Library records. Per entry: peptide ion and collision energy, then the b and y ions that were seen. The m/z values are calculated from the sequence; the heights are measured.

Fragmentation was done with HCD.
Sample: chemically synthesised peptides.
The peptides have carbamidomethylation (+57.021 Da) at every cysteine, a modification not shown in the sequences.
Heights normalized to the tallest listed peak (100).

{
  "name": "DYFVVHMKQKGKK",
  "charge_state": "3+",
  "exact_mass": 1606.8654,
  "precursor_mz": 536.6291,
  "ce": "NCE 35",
  "mass_to_charge": [147.113, 275.208, 279.098, 332.229, 424.263, 426.166, 460.324, 492.792, 525.234, 542.326, 588.383, 591.861, 665.395, 716.478, 731.387, 746.927, 847.518, 984.577, 1083.646],
  "y": [17.31, 4.32, 30.18, 10.22, 3.52, 8.64, 5.72, 51.51, 2.18, 44.17, 7.34, 44.87, 100.00, 14.22, 1.01, 2.24, 19.48, 12.33, 5.12],
  "ion": ["y1", "y2", "b2", "y3", "y7^2", "b3", "y4", "y8^2", "b4", "y9^2", "y5", "y10^2", "y11^2", "y6", "b12^2", "y12^2", "y7", "y8", "y9"]
}

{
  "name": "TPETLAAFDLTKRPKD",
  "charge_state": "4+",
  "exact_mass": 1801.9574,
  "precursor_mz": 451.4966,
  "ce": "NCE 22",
  "mass_to_charge": [134.045, 199.108, 215.134, 258.150, 286.512, 324.854, 328.150, 359.193, 372.722, 373.877, 397.556, 421.235, 429.198, 429.264, 458.930, 486.777, 492.612, 515.294, 535.626, 542.282, 560.311, 567.977, 595.830, 613.319, 631.349, 643.389, 684.356, 687.891, 738.414, 744.436, 857.520],
  "y": [1.39, 2.87, 0.82, 1.49, 0.44, 1.96, 4.01, 1.61, 2.19, 27.20, 25.73, 21.26, 26.03, 12.24, 1.74, 45.56, 0.74, 2.26, 1.20, 30.54, 86.87, 17.52, 100.00, 25.78, 56.98, 1.05, 8.23, 1.41, 0.78, 1.89, 0.65],
  "ion": ["y1", "b2", "y5^3", "y4^2", "y7^3", "y8^3", "b3", "y3", "y6^2", "y9^3", "y10^3", "y11^3", "b4", "y7^2", "y12^3", "y8^2", "y13^3", "y4", "y14^3", "b5", "y9^2", "y15^3", "y10^2", "b6", "y11^2", "y5", "b7", "y12^2", "y13^2", "y6", "y7"]
}

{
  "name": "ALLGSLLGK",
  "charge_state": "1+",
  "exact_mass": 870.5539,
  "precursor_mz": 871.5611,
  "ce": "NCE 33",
  "mass_to_charge": [147.113, 185.128, 204.134, 298.213, 317.218, 355.234, 430.302, 442.266, 517.334, 555.350, 574.356, 668.434, 687.440, 725.456, 800.524],
  "y": [10.03, 28.47, 45.04, 24.52, 96.44, 25.17, 50.34, 100.00, 34.81, 91.21, 77.10, 23.33, 56.79, 8.05, 6.27],
  "ion": ["y1", "b2", "y2", "b3", "y3", "b4", "y4", "b5", "y5", "b6", "y6", "b7", "y7", "b8", "y8"]
}

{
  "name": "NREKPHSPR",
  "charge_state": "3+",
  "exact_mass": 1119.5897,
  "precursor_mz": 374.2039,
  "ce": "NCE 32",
  "mass_to_charge": [175.119, 248.635, 271.151, 272.172, 297.161, 313.174, 359.204, 381.704, 400.194, 425.220, 496.263, 528.289, 593.315],
  "y": [100.00, 20.78, 15.30, 45.83, 24.15, 9.34, 96.14, 22.28, 14.42, 5.44, 57.13, 41.28, 27.22],
  "ion": ["y1", "y4^2", "b2", "y2", "y5^2", "b5^2", "y3", "b6^2", "b3", "b7^2", "y4", "b4", "y5"]
}

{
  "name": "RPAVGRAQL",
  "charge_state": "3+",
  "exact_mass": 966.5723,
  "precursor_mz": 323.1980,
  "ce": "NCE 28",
  "mass_to_charge": [132.102, 254.161, 319.198, 325.198, 354.717, 418.746, 424.267, 481.288, 544.320],
  "y": [11.60, 28.12, 9.88, 100.00, 8.21, 36.28, 3.25, 5.77, 45.24],
  "ion": ["y1", "b2", "b6^2", "b3", "b7^2", "b8^2", "b4", "b5", "y5"]
}

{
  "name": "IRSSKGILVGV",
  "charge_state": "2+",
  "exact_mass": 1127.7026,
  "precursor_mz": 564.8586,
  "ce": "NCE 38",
  "mass_to_charge": [118.086, 175.108, 270.192, 274.176, 286.679, 315.190, 357.224, 371.732, 386.750, 387.260, 428.274, 444.257, 477.808, 506.319, 572.352, 629.373, 742.457, 772.493, 855.541, 954.609, 1011.631],
  "y": [15.70, 45.53, 12.92, 20.04, 3.40, 9.06, 3.71, 42.55, 6.56, 1.50, 32.89, 8.50, 10.24, 3.21, 53.52, 60.11, 100.00, 2.54, 63.43, 7.90, 5.79],
  "ion": ["y1", "y2", "b2", "y3", "b5^2", "b6^2", "b3", "b7^2", "y8^2", "y4", "b8^2", "b4", "b9^2", "b10^2", "b5", "b6", "b7", "y8", "b8", "b9", "b10"]
}

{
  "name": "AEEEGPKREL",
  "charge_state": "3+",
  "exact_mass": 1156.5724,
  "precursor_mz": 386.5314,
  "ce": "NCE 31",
  "mass_to_charge": [132.102, 201.087, 321.700, 350.211, 414.732, 417.246, 479.254, 543.775, 545.341, 642.393, 699.415, 828.457],
  "y": [4.45, 17.02, 33.47, 100.00, 24.34, 35.25, 33.35, 40.84, 24.39, 42.24, 93.65, 46.75],
  "ion": ["y1", "b2", "y5^2", "y6^2", "y7^2", "y3", "y8^2", "y9^2", "y4", "y5", "y6", "y7"]
}

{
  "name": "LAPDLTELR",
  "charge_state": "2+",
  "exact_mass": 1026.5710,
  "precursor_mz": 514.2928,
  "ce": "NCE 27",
  "mass_to_charge": [175.119, 185.128, 288.203, 373.706, 417.246, 422.232, 457.751, 518.293, 631.377, 746.404, 843.457, 914.494],
  "y": [0.41, 3.64, 1.82, 0.15, 0.74, 100.00, 3.08, 3.17, 2.94, 5.26, 10.31, 0.63],
  "ion": ["y1", "b2", "y2", "y6^2", "y3", "y7^2", "y8^2", "y4", "y5", "y6", "y7", "y8"]
}